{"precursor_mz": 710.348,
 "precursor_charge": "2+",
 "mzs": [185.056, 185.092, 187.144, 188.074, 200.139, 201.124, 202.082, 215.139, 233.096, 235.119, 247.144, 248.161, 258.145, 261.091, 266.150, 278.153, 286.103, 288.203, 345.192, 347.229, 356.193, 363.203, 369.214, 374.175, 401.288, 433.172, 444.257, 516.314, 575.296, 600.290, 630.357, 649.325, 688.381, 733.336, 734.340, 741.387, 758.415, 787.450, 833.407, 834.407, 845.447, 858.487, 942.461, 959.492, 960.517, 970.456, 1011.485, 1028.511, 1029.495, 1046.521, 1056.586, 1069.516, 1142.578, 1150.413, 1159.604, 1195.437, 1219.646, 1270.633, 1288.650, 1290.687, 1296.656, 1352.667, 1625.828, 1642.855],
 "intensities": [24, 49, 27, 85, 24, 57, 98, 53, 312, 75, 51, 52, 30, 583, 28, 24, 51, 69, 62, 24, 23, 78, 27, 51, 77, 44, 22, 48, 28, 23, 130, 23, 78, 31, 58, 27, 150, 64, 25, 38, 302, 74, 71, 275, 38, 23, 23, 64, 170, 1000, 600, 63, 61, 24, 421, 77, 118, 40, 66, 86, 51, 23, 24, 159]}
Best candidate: MEISNSQNDIIR
Match confidence: 99%
Formula: C57H98N18O22S | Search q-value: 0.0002 | Organism: Saccharomyces cerevisiae | Neutral mass: 1418.681 Da
Matched peaks:
internal-IS 201.12
internal-SN 202.08
a2 233.10
b2 261.09
y2 288.20
b3 374.18
y3 401.29
y4 516.31
y5 630.36
y6-NH3 741.39
y6 758.42
y7 845.45
y8-NH3 942.46
y8 959.49
y9-H2O 1028.51
y9-NH3 1029.50
y9 1046.52
y10-NH3 1142.58
y10 1159.60
y11-H2O 1270.63
y11 1288.65

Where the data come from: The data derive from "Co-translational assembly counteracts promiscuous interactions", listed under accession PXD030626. This sample is of Saccharomyces cerevisiae origin. Sample conditions: material: affinity pull-down eluate. The peptides result from digestion with trypsin. Data were collected on Orbitrap Fusion Lumos. Fragment m/z values are singly charged equivalents where a charge could be assigned, and as recorded otherwise.